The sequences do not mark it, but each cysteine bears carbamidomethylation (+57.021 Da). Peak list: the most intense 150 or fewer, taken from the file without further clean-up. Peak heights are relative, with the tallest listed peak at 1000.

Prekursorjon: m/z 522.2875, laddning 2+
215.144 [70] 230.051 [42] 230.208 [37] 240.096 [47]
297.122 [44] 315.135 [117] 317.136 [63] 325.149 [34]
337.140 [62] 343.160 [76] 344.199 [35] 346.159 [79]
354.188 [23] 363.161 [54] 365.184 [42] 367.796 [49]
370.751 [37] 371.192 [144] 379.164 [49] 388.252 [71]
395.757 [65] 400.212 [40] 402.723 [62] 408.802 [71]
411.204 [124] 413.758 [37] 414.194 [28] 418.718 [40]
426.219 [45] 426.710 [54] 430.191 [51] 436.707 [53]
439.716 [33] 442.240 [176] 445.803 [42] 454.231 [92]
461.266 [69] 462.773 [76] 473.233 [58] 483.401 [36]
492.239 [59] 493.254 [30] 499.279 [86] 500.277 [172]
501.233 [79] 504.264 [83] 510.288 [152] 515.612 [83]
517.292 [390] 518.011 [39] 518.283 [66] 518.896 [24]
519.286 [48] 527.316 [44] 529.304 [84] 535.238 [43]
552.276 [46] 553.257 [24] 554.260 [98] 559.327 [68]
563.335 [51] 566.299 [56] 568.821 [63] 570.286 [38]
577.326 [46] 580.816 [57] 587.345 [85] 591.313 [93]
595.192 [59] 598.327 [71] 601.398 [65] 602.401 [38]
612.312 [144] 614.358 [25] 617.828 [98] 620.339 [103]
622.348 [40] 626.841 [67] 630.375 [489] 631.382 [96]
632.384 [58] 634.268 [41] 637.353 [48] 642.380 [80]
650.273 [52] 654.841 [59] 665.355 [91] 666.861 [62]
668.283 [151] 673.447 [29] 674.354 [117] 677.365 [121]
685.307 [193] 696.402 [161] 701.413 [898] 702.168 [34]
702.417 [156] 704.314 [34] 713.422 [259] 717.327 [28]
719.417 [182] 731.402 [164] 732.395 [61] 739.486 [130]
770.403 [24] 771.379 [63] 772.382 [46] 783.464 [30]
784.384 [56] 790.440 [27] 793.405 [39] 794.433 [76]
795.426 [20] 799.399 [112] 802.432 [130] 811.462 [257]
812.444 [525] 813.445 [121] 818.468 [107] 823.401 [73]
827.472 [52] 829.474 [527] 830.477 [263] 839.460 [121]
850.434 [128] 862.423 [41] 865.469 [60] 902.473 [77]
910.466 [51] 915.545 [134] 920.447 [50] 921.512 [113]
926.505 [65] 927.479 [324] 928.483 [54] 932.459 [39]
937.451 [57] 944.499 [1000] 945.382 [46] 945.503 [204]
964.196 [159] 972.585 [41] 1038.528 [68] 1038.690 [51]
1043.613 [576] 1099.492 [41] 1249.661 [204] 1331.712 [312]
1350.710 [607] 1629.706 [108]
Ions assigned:
mz,ion
388.252,y3
517.292,y4
630.375,y5
701.413,y6
829.474,y7
944.499,y8
343.160,b3
414.194,b4
784.384,b7
499.279,y4-H2O
500.277,y4-NH3
811.462,y7-H2O
812.444,y7-NH3
926.505,y8-H2O
927.479,y8-NH3
325.149,b3-H2O
371.192,internal LEQ
631.382,y5 13C
632.384,y5 13C2
702.417,y6 13C
813.445,y7-NH3 13C
830.477,y7 13C
928.483,y8-NH3 13C
945.503,y8 13C
First choice: VDQALEQLK
Estimated probability: 99%
PTMs: none
Elemental formula: C45H78N12O16
Calculated mass: 1042.5659 Da
Error: -5.2 ppm
Intensity explained: 37%
Bonds covered: 7 of 8
Observed mass: 1042.560 Da
Order taken from the database: L8-K9

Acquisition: The proteins had been digested by trypsin. Acquisition instrument: timsTOF Pro.